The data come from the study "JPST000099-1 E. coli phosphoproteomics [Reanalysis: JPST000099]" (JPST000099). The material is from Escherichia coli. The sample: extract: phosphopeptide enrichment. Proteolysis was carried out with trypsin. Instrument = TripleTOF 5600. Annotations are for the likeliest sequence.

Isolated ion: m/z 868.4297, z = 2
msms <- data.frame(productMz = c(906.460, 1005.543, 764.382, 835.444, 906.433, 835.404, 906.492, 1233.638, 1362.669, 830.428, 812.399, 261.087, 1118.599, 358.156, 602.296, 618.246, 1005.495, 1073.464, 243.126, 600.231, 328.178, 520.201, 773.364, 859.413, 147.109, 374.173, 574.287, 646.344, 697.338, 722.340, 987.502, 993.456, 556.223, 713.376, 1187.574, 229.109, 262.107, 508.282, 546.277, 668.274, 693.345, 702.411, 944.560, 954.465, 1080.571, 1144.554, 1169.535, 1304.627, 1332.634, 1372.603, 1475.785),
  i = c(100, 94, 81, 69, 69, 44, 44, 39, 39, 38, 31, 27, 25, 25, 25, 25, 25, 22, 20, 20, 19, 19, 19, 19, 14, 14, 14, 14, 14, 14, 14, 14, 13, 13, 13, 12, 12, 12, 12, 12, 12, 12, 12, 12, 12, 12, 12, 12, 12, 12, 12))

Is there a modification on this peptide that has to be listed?
No.

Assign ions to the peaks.
693.35 = y(6); 764.38 = y(7); 835.40 = y(8); 906.43 = y(9); 1005.50 = y(10); 1118.60 = y(11); 1233.64 = y(12); 1362.67 = y(13); 261.09 = b(2); 374.17 = b(3); 618.25 = b(5); 1304.63 = b(12); 987.50 = y(10)-H2O; 600.23 = b(5)-H2O; 812.40 = b(7)-H2O; 954.47 = b(9)-H2O; 859.41 = prec-H2O++

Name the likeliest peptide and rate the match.
EMLEDLVAAAFNDAAR (99%)